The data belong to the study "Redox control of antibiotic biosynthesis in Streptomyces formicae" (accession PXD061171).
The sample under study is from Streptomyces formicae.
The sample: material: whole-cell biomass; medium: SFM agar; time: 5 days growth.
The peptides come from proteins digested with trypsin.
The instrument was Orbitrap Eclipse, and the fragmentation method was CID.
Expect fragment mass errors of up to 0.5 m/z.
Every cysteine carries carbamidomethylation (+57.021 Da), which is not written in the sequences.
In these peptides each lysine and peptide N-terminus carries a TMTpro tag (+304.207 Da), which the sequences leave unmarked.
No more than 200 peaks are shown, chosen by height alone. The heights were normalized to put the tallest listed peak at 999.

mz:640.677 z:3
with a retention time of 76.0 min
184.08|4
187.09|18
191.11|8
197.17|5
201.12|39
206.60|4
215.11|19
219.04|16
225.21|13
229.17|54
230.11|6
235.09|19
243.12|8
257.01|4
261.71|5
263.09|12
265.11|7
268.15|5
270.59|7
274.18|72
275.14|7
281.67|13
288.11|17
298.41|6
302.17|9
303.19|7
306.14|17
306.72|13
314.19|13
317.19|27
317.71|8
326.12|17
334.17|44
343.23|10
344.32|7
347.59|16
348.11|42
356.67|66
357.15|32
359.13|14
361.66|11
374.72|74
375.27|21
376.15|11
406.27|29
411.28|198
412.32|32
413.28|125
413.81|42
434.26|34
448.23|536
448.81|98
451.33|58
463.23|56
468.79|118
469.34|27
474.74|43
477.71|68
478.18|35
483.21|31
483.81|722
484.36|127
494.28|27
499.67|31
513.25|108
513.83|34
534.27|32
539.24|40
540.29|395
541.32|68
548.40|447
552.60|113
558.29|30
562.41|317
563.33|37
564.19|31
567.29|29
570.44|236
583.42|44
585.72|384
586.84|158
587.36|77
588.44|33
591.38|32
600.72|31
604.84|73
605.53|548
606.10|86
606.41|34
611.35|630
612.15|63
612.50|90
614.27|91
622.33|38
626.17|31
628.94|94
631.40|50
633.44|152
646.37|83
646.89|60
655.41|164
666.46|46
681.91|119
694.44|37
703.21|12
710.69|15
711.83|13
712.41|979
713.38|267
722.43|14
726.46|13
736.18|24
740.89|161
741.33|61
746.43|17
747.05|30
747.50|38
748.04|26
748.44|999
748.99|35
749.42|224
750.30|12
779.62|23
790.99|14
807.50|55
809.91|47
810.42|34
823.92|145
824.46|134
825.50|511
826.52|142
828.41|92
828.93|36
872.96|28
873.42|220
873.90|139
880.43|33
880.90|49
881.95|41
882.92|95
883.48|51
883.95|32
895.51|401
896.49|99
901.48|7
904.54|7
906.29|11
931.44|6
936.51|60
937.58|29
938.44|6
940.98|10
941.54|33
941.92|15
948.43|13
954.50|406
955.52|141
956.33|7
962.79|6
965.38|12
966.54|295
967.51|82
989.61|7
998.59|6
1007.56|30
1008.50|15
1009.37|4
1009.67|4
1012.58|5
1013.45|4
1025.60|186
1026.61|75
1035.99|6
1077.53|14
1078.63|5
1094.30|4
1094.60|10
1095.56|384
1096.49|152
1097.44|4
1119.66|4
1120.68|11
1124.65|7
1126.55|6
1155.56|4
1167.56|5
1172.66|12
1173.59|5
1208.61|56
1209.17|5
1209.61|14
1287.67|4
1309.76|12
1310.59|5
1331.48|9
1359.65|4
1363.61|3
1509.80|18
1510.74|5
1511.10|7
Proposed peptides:
1. TGVADFAELTAEHVR - secure
Matched intensity: 62%
Bonds covered: 14 of 14
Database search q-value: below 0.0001
Fragment assignments:
ion	m/z
y2	274.18
y6++	356.67
b1	406.27
y3	411.28
y3 isotope	412.32
y7++	413.28
b2	463.23
y8-H2O++	468.79
y8++	477.71
b7++	483.81
y9++	513.25
y4	540.29
y4 isotope	541.32
b8++	548.40
b3	562.41
b3 isotope	563.33
b9++	604.84
y5	611.35
y5 isotope	612.15
b4	633.44
b10-H2O++	646.37
b10++	655.41
b11-H2O++	681.91
y6-H2O	694.44
y6	712.41
y6 isotope	713.38
b5	748.44
y7-H2O	807.50
b13++	823.92
y7	825.50
y7 isotope	826.52
b14++	873.42
b6	895.51
b6 isotope	896.49
y8-H2O	936.51
y8-H2O isotope	937.58
y8	954.50
y8 isotope	955.52
b7	966.54
b7 isotope	967.51
y9-H2O	1007.56
y9-H2O isotope	1008.50
y9	1025.60
y9 isotope	1026.61
b8	1095.56
b8 isotope	1096.49
b9	1208.61